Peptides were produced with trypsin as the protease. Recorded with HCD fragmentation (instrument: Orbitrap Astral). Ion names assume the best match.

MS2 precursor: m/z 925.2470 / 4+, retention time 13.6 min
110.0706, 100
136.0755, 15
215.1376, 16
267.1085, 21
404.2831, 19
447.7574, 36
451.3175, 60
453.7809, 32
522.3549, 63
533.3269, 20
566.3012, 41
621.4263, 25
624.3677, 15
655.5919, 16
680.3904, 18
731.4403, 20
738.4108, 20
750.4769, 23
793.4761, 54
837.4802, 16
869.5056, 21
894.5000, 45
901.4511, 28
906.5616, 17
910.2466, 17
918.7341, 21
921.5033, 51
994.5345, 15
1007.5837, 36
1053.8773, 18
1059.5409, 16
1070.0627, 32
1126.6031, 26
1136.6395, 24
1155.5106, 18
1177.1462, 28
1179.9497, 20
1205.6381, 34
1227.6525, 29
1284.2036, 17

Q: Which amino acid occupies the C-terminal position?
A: The residue is lysine (K).

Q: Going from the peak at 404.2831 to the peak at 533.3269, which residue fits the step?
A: It works out to 129.0438, which fits glutamate (E) (residue mass 129.0426).

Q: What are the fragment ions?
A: {"451.3175": "y1 +K[+304.2071]", "522.3549": "y2 +A", "621.4263": "y3 +V", "750.4769": "y4 +E", "994.5345": "y6 +ED", "566.3012": "y7++ +H", "404.2831": "b1 +[+304.2071]-V", "533.3269": "b2 +E", "680.3904": "b3 +F", "793.4761": "b4 +L", "906.5616": "b5 +L", "869.5056": "b13++", "1070.0627": "b17++", "1126.6031": "b18++ +I", "1177.1462": "b19++ +T", "1227.6525": "b20++ +T", "1284.2036": "b21++ +I", "1059.5409": "b26+++", "215.1376": "internal-IT", "267.1085": "internal-HE", "110.0706": "Imm-H"}

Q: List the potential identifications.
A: [+304.2071]-VEFLLLEGATGFRPSGC[+57.0215]ITTIHEDEVAK[+304.2071]
Probability: 0.99
Other candidates: none in contention

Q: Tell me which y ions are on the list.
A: y1, y2, y3, y4, y6 and y7.

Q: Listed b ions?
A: b1, b2, b3, b4, b5, b13, b17, b18, b19, b20, b21 and b26.

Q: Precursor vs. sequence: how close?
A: m/z calculated: 925.2493. Resulting error: -2.5 ppm.

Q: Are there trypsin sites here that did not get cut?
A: No missed cleavages.